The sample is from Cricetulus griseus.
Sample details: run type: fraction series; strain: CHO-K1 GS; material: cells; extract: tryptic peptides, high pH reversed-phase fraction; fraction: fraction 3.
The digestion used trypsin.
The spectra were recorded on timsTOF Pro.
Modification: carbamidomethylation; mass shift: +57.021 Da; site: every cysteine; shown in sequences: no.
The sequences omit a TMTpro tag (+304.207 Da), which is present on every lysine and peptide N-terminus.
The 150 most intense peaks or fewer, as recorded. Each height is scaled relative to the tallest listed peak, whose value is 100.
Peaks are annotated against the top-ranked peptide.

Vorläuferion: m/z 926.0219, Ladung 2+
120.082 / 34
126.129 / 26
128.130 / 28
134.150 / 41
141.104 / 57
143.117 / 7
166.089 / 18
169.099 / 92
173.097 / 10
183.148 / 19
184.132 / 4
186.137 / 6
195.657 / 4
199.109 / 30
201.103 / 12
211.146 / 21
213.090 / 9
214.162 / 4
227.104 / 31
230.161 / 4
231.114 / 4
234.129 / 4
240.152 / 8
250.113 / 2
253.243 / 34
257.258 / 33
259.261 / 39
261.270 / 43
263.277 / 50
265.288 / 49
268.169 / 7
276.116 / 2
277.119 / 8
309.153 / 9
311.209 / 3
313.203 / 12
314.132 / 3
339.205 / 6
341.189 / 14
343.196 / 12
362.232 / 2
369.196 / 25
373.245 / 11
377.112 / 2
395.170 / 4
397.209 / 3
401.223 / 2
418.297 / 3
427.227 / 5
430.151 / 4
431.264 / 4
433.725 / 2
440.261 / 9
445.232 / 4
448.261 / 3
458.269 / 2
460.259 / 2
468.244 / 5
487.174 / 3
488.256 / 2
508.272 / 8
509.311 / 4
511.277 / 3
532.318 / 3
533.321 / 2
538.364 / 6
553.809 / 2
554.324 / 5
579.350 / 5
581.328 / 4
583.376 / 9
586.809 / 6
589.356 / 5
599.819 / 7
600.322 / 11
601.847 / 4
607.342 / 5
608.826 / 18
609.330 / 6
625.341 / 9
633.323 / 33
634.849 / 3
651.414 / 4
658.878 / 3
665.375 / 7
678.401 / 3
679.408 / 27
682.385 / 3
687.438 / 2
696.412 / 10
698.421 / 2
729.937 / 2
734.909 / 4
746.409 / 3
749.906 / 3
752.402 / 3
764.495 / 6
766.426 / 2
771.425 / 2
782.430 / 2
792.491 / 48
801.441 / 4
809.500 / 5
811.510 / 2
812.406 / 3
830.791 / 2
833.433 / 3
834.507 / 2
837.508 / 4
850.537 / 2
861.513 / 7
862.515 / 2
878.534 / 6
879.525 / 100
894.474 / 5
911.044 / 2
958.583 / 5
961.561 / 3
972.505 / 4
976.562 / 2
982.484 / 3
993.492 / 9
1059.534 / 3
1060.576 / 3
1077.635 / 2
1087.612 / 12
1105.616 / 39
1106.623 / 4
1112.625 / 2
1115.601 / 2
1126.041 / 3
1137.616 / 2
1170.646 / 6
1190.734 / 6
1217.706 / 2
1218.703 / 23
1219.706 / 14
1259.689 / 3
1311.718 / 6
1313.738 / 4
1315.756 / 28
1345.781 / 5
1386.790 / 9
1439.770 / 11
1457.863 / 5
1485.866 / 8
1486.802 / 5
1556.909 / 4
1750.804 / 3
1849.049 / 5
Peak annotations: 879.53: b5, 792.49: b4, 134.15: reporter, 1105.62: b7, 120.08: Imm-F, 633.32: y6, 128.13: reporter, 1315.76: b9, 679.41: b3, 126.13: reporter, 1218.70: b8, 166.09: y1, 1219.71: b8 iso1, 1087.61: b7-H2O, 1386.79: b10, 508.27: int(PELPA), 1485.87: b11, 277.12: y2-H2O, 861.51: b5-H2O, 339.21: int(PAVA), 764.50: a4, 468.24: int(PAVAE), 607.34: int(PELPAV), 1457.86: a11, 1106.62: b7 iso1, 651.41: a3, 1556.91: b12, 972.51: y9, 314.13: int(SPE), 1059.53: y10, 418.30: b1, 746.41: y7, 862.52: b5-H2O iso1
Putative IDs:
* LNFLSPELPAVAEF (0.90)
Molecular formula: C82[13C]7H136N16[15N]2O24
Calculated mass: 1850.0150 Da
Precursor mass error: +7.7 ppm
Matched intensity: 36%
Neutral mass: 1850.029 Da